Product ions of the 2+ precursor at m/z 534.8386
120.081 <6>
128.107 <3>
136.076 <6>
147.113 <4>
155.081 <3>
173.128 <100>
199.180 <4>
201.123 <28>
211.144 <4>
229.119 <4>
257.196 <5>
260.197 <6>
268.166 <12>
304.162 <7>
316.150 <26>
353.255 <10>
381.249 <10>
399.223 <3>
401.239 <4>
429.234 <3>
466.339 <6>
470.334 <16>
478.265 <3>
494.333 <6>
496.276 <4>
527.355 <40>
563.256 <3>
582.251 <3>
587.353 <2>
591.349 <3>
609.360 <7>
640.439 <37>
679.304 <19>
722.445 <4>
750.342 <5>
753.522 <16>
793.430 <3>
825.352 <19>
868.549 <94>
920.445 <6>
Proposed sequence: TVDILGPLIK (confidence 0.99)
Elemental formula: C50H89N11O14
Bond coverage: 7 of 9
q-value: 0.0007
Stretches of unproven order: T1-V2, P7-L8
Explained peaks:
- 147.113: y1
- 155.081: internal GP
- 173.128: a2
- 201.123: b2
- 211.144: internal PL
- 229.119: internal DI
- 260.197: y2
- 268.166: internal LGP
- 316.150: b3
- 381.249: internal ILGP
- 399.223: internal DILG
- 401.239: a4
- 429.234: b4
- 470.334: y4
- 527.355: y5
- 640.439: y6
- 753.522: y7
- 868.549: y8
Another precursor seems to contribute: LLGADLVGIAPYDER, charge 3, m/z 534.62; its peaks: y2 304.162, y4 582.251, y5 679.304, y6 750.342, y8 920.445

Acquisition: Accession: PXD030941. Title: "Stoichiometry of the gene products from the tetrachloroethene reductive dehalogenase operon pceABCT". The digest was prepared with trypsin. What were the spectra measured on? Orbitrap Exploris 480.